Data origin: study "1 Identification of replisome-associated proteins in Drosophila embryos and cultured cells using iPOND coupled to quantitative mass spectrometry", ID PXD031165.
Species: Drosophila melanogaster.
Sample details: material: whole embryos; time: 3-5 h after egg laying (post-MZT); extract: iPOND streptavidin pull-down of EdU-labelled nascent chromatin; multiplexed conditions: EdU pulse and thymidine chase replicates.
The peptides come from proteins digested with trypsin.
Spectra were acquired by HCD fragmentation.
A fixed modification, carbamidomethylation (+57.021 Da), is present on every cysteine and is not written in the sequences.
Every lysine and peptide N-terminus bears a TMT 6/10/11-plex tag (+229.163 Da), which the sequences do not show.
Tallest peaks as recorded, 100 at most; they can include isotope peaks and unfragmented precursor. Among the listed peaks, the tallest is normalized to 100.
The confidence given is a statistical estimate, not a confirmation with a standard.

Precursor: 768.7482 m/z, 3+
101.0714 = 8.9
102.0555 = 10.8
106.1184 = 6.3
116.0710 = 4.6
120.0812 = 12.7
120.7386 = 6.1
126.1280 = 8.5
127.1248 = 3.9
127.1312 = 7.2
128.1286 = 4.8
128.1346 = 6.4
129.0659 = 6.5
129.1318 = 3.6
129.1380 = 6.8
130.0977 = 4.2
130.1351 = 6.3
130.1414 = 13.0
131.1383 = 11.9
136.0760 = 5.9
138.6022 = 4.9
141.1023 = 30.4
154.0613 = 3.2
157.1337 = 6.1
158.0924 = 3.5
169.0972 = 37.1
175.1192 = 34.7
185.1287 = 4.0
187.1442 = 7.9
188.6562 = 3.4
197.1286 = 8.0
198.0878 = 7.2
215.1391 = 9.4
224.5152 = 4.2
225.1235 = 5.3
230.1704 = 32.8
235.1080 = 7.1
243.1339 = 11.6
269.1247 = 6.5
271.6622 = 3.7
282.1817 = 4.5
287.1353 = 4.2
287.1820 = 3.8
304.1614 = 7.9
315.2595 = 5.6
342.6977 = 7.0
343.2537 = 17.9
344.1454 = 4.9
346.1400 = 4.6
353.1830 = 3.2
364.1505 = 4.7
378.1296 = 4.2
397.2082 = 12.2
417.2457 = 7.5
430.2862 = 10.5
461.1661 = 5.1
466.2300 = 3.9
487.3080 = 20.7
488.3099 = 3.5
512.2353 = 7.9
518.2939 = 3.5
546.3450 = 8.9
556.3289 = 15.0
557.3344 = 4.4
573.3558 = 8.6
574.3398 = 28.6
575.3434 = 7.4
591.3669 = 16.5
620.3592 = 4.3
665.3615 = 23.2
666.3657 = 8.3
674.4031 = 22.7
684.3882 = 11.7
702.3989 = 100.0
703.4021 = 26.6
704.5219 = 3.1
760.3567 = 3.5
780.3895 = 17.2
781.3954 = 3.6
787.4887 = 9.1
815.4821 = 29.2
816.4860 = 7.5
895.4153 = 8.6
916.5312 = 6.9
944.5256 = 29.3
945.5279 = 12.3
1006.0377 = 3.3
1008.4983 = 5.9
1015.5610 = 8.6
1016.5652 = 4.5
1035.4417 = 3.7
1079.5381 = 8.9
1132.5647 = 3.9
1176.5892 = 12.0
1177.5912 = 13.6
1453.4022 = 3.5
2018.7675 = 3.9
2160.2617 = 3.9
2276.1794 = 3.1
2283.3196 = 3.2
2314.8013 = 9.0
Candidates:
  LSGSQLEAIPALDDFTIER (very high, 99%)
PTMs: only the fixed ones
Precursor mass error: +0.7 ppm
Intensity explained: 83%
Source protein: Vitellogenin-1 (Yp1, P02843)
Residues: 39-57
Organism: Drosophila melanogaster
Measured neutral mass: 2303.223 Da
Interpreted peaks: y1 at 175.1192, y2 at 304.1614, y3 at 417.2457, y4 at 518.2939, y5 at 665.3615, y6 at 780.3895, y7 at 895.4153, y8 at 1008.4983, y9 at 1079.5381, y10 at 1176.5892, b1 at 343.2537, b2 at 430.2862, b3 at 487.3080, b4 at 574.3398, b5 at 702.3989, b6 at 815.4821, b7 at 944.5256, b8 at 1015.5610, y1-NH3 at 158.0924, y2-NH3 at 287.1353, b4-H2O at 556.3289, b5-H2O at 684.3882, a1 at 315.2595, a4 at 546.3450, a5 at 674.4031, a6 at 787.4887, a7 at 916.5312, int. PA-CO at 141.1023, int. AI-CO at 157.1337, int. PA at 169.0972, int. AI at 185.1287, int. TI-CO at 187.1442, int. TI-H2O at 197.1286, int. TI at 215.1391, int. LE-H2O at 225.1235, int. LE at 243.1339, int. AIP at 282.1817, int. LDD at 344.1454, int. DFT-H2O at 346.1400, int. DFT at 364.1505, int. DDF at 378.1296, int. PALD at 397.2082, int. PALDD at 512.2353, imm. Q at 101.0714, imm. E at 102.0555, imm. F at 120.0812, whole tag at 230.1704, reporter ion at 126.1280, reporter ion at 127.1248, reporter ion at 127.1312, reporter ion at 128.1286, reporter ion at 128.1346, reporter ion at 129.1318, reporter ion at 129.1380, reporter ion at 130.1351, reporter ion at 130.1414, reporter ion at 131.1383, b3 isotope at 488.3099, b4-H2O isotope at 557.3344, b4 isotope at 575.3434, y5 isotope at 666.3657, b5 isotope at 703.4021, y6 isotope at 781.3954, b6 isotope at 816.4860, b7 isotope at 945.5279, b8 isotope at 1016.5652, y10 isotope at 1177.5912